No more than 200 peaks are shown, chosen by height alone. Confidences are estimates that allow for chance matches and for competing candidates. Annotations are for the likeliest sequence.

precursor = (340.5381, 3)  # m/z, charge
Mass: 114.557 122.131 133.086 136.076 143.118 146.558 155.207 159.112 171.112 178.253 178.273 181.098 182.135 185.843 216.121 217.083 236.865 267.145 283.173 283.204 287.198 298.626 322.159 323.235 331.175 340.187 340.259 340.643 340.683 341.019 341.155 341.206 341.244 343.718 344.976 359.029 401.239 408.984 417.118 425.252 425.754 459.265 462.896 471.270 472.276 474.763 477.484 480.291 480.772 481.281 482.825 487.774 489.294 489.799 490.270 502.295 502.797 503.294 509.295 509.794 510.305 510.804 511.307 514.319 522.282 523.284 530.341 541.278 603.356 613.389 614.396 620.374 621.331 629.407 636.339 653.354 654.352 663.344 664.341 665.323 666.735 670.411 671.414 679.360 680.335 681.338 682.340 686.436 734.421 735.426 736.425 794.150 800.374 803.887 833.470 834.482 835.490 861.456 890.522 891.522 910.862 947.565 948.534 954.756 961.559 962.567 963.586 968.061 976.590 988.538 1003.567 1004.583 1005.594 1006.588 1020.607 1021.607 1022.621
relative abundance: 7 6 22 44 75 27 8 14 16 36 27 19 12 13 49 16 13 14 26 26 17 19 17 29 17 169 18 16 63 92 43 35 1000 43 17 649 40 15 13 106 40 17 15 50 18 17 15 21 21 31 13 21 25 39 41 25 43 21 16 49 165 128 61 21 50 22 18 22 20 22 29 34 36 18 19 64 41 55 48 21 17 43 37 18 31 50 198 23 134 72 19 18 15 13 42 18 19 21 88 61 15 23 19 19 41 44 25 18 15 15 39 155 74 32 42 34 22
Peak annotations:
y4	530.34
y5 +V	629.41
y6 +G	686.44
y6^2+	343.72
y7^2+ +Y	425.25
z2 +RK	287.20
z3 +N	401.24
z4 +L	514.32
z5 +V	613.39
z6 +G	670.41
z7 +Y	833.47
b2 +GI	171.11
b6	603.36
c6	620.37
c7 +N	734.42
c8 +R	890.52
z5+H	614.40
z7+H	834.48
z8+H	947.57
a2	143.12
p^2+	510.31
imm(Y)	136.08
y7^2+ 13C	425.75
p^2+ 13C	510.80
p^2+ 13C2	511.31
z6 13C	671.41
c7 13C	735.43
c7 13C2	736.43
z7+H 13C	835.49
c8 13C	891.52
Likeliest peptide: GIYGVLNRK
Match probability: 99%
Precursor mass error: +0.1 ppm
Explained intensity: 25%
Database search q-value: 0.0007
Species: Homo sapiens

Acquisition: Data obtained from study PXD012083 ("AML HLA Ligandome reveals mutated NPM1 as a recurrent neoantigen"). Organism(s): Homo sapiens. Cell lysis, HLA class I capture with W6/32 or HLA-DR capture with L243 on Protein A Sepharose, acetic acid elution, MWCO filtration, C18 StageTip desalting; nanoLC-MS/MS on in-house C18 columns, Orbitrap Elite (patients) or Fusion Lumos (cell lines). The experiment did not involve protease digestion of the sample. Tandem mass spectra were obtained by EThcD.